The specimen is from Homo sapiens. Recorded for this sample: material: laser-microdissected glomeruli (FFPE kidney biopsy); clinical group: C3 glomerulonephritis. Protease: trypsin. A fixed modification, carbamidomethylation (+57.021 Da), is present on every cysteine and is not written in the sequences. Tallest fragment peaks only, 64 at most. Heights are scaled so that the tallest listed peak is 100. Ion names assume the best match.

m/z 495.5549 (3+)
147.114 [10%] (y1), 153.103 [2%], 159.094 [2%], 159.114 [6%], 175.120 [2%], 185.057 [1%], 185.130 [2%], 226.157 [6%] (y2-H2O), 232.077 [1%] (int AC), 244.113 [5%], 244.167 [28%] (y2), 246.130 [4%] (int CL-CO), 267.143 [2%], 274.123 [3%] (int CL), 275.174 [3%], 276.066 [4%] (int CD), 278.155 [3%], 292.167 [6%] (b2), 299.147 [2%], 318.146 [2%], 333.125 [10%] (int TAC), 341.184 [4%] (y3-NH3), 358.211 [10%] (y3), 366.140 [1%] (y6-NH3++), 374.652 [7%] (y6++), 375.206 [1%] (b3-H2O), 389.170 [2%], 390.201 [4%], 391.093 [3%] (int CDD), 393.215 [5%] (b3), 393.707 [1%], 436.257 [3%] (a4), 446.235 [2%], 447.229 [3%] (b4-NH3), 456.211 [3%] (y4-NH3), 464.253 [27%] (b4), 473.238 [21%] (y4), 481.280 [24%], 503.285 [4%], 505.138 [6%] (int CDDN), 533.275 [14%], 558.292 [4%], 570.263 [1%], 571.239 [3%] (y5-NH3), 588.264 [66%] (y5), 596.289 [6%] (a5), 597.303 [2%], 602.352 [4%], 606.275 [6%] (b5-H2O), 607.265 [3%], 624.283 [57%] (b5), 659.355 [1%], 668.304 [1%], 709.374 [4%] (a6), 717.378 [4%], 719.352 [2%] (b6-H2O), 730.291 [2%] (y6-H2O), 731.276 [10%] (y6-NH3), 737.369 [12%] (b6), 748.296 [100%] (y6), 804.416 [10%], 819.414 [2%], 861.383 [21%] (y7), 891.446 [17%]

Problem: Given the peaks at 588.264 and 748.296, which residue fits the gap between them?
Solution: The gap amounts to 160.032; the matching residue is cysteine (C) with carbamidomethylation at residue mass 160.031.

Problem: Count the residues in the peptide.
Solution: Its length is 12 residues.

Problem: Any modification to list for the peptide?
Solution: No, none to report.

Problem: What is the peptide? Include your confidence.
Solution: KYTACLCDDNPK
Estimated confidence: 99%

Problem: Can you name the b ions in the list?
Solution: b2, b3, b4, b5 and b6.

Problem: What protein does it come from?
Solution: Prolactin-inducible protein (PIP, P12273), residues 85 to 96.